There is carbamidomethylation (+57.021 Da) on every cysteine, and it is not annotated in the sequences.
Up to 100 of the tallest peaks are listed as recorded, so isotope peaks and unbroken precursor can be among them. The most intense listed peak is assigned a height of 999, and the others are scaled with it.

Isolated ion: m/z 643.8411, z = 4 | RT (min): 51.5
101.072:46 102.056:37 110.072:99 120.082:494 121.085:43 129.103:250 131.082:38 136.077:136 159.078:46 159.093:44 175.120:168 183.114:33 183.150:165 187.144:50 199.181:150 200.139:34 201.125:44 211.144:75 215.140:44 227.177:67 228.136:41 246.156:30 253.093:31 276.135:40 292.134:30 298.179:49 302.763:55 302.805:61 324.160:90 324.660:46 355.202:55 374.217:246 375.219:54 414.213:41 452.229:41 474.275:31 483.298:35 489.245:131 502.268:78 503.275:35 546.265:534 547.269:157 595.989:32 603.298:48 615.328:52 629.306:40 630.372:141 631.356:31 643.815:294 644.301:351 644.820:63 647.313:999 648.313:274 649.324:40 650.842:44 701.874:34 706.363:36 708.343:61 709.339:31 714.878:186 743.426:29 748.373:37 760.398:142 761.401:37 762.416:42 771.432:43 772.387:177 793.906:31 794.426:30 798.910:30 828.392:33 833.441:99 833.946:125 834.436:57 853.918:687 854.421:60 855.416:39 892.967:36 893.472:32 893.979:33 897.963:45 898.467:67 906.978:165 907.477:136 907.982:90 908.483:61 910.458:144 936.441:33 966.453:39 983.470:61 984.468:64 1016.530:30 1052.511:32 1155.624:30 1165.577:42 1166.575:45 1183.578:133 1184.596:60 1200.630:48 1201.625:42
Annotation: y1 +R (175.120) | y2 +A (246.156) | y3 +Q (374.217) | y4 +D (489.245) | y5 +G (546.265) | y6 +T (647.313) | y6²⁺ (324.160) | y7 +I (760.398) | b2 +AK (200.139) | b4 +HD (452.229) | b6 +QQ (708.343) | b8 +FQ (983.470) | b10 +SL (1183.578) | b15²⁺ (833.441) | b16²⁺ +F (906.978) | y6-H2O (629.306) | b2-NH3 (183.114) | b8-NH3 (966.453) | b10-H2O (1165.577) | b10-NH3 (1166.575) | b16-H2O²⁺ (897.963) | b16-NH3²⁺ (898.467) | int TG-CO (131.082) | int TG (159.078) | int PI-CO (183.150) | int IT-CO (187.144) | int SL (201.125) | int PI (211.144) | int IT (215.140) | int HD (253.093) | int QF (276.135) | int PIS (298.179) | int PISG (355.202) | int PISGF (502.268) | imm. Q (101.072) | imm. H (110.072) | imm. F (120.082) | imm. F iso1 (121.085) | y6²⁺ iso1 (324.660) | y3 iso1 (375.219) | int PISGF iso1 (503.275) | y5 iso1 (547.269) | y6 iso1 (648.313) | y7 iso1 (761.401) | b15²⁺ iso1 (833.946) | b16²⁺ iso1 (907.477) | b16²⁺ iso2 (907.982) | b16²⁺ iso3 (908.483) | b8 iso1 (984.468)
Assignment: AKHDQQFQSLKPISGFITGDQAR [0.99]
PTMs: none
Calculated monoisotopic mass: 2571.3194 Da
Bond coverage: 13 of 22
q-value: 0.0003
Taxon: Rattus norvegicus
Precursor neutral mass: 2571.335 Da

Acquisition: Species in the dataset: Mus musculus and Rattus norvegicus. Digestion: trypsin. Fragmentation: HCD.